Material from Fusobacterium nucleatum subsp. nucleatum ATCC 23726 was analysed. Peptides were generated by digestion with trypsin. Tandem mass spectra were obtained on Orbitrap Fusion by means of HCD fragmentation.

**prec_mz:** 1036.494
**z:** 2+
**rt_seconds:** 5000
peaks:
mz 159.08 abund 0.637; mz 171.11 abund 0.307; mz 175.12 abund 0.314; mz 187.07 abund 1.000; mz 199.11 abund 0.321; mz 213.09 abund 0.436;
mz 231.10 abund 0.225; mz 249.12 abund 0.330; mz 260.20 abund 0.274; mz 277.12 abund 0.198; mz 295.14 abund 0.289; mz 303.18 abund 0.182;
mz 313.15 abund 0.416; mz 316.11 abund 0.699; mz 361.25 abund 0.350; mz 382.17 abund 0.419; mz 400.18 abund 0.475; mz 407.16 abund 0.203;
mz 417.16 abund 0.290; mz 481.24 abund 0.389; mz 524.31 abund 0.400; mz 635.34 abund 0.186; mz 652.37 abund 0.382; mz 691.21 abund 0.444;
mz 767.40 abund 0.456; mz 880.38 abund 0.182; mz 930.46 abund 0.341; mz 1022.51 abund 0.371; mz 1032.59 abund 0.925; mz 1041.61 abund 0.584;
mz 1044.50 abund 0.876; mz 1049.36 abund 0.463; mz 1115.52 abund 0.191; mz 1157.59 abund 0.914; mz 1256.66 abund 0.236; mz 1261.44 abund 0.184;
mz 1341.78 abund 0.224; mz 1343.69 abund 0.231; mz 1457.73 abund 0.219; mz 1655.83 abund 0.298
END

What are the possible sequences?
DAETPTNSVINYDQYTIK, high, 99%

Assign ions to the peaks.
260.20 = y2; 361.25 = y3; 524.31 = y4; 652.37 = y5; 767.40 = y6; 930.46 = y7; 1044.50 = y8; 1157.59 = y9; 1256.66 = y10; 1343.69 = y11; 1457.73 = y12; 1655.83 = y14; 187.07 = b2; 316.11 = b3; 417.16 = b4; 635.34 = y5-NH3; 159.08 = a2; 171.11 = internal TP-CO; 199.11 = internal TP; 213.09 = internal ET-H2O; 231.10 = internal ET; 295.14 = internal PTN-H2O; 313.15 = internal PTN; 400.18 = internal PTNS; 407.16 = internal YDQ

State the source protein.
Organic solvent tolerance-like N-terminal domain-containing protein (HMPREF0397_0632, D5RBP7), residues 650 to 667.

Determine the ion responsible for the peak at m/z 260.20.
That's y2 at m/z 260.20, in other words the last 2 residues (IK), charge 1+.